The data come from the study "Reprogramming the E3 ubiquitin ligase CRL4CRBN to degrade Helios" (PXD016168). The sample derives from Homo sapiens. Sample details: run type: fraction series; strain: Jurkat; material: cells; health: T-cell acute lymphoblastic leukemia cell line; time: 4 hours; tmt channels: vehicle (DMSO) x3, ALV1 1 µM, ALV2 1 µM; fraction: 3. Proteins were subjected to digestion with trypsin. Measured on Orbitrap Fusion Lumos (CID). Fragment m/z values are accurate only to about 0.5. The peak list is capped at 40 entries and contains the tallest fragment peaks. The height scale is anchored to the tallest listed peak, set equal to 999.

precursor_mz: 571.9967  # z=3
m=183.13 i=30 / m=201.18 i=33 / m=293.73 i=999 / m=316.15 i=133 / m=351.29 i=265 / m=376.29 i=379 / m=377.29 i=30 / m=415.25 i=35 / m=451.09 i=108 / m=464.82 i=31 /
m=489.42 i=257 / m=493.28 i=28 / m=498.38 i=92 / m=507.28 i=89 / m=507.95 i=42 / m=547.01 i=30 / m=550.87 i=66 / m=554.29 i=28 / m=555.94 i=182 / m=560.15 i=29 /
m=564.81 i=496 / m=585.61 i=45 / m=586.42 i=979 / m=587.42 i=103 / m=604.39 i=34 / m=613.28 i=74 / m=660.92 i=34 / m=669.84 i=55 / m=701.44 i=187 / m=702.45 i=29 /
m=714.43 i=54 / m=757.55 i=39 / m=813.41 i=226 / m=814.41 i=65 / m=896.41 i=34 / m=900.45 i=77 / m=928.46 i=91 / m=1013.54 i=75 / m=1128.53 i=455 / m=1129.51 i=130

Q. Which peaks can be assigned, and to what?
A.
- 376.29: y1 +K[TMT6plex]
- 489.42: y2 +I
- 586.42: y3 +P
- 293.73: y3 2+
- 701.44: y4 +D
- 351.29: y4 2+
- 757.55: y12 2+
- 201.18: b2 +SI
- 714.43: b7
- 813.41: b8 +V
- 900.45: b9 +S
- 1013.54: b10 +L
- 507.28: b10 2+
- 1128.53: b11 +D
- 564.81: b11 2+
- 613.28: b12 2+ +P
- 669.84: b13 2+ +I
- 183.13: b2-H2O
- 498.38: b10-H2O 2+
- 555.94: b11-H2O 2+
- 604.39: b12-H2O 2+
- 660.92: b13-H2O 2+
- 451.09: b9 2+ or y6 2+
- 377.29: y1 M+1
- 587.42: y3 M+1
- 702.45: y4 M+1
- 814.41: b8 M+1
- 1129.51: b11 M+1

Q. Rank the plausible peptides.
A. SIAFHSAVSLDPIK[TMT6plex]
Assignment confidence: 99%
Could also be: none

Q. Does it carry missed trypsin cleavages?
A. There are none.